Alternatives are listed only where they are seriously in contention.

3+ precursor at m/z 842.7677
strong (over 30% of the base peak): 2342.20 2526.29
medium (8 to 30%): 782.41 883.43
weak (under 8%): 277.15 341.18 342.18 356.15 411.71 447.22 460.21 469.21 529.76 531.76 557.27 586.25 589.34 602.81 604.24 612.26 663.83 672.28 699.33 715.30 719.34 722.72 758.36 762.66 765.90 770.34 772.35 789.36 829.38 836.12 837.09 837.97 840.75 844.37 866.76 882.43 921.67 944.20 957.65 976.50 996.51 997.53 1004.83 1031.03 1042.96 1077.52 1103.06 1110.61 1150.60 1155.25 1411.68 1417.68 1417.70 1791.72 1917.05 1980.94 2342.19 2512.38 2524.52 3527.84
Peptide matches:
1. SPHFSDVLIIPDKPFEDLNTNK, probability 90%
Formula: C115H176N28O36
Calculated monoisotopic mass: 2525.2802 Da
Precursor error: +0.4 ppm
Intensity explained: 58%
Backbone bonds with an ion: 9 of 21
Protein match: Cation channel sperm-associated targeting subunit tau (C2cd6, A0A5F8MPU3)
Location: 541-562
Protein's organism: Mus musculus
Residues the ladder does not order: S1-P2, S5-V7, P11-K13, P14-D17, L18-K22
Fragment annotation: {"b4+": 469.21, "y5+": 589.34, "y13++": 765.90, "b7+": 770.34, "prec-NH3+++": 837.09, "b8+": 883.43, "b9+": 996.51, "y9+": 1077.52, "y19++": 1103.06, "y12+": 1417.70, "y20+": 2342.20, "prec+": 2526.29}

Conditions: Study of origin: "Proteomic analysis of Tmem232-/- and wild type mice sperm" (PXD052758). Source organism: Mus musculus. Protein digestion was performed with trypsin. Data were collected on timsTOF Pro. These are deconvoluted peaks, so an ion of higher charge, the precursor included, can appear at its 1+ m/z.